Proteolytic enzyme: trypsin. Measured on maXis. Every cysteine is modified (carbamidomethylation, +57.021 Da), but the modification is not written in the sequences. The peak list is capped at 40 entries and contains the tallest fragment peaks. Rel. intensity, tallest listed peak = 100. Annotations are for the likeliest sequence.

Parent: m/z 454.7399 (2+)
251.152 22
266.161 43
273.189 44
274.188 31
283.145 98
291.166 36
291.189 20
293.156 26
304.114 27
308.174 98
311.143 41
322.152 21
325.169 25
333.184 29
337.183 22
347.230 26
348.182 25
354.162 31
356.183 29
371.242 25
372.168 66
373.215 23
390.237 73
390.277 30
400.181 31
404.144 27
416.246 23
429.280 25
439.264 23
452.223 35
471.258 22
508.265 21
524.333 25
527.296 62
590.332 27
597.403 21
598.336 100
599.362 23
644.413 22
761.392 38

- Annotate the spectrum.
  598.34 -> y6; 283.15 -> a2; 308.17 -> int(AHV); 390.24 -> y4; 372.17 -> int(YAH); 527.30 -> y5; 311.14 -> b2; 761.39 -> y7; 291.17 -> y3; 373.22 -> y4-NH3

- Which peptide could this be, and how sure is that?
  FYAHVGSK [99%]

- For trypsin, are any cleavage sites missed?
  None.